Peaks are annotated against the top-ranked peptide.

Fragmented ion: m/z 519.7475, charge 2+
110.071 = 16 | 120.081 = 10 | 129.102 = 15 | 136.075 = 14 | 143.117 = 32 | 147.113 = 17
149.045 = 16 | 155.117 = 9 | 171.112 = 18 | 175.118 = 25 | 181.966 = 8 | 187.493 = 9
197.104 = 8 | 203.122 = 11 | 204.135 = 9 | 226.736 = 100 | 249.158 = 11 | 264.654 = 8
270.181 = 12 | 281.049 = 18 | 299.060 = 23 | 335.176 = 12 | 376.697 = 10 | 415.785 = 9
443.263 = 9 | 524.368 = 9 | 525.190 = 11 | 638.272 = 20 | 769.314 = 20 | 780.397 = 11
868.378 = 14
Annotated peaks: a2 (143.117), b2 (171.112), y1 (175.118), b3 (270.181), internal VVMI (443.263), y4 (525.190), y5 (638.272), y6 (769.314), y7 (868.378)
Candidates, best first:
#1 AVVMISC(+45.99)NR 0.99
Precursor error: -1.5 ppm | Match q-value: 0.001

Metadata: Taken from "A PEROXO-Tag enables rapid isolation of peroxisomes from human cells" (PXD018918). Organism: Homo sapiens. The study introduces a peroxisome-targeted 3XHA epitope tag (PEROXO-Tag) and an anti-HA immunoprecipitation workflow for rapid isolation of peroxisomes from HEK293T cells, characterised by proteomics. Sample conditions: strain: HEK293T; material: whole-cell lysate; extract: none (whole-cell digest); pool: Control-PEROXO and HA-PEROXO cells combined, high pH fractionated. The digesting enzyme was trypsin. The mass spectrometer used for acquisition was Q Exactive HF-X.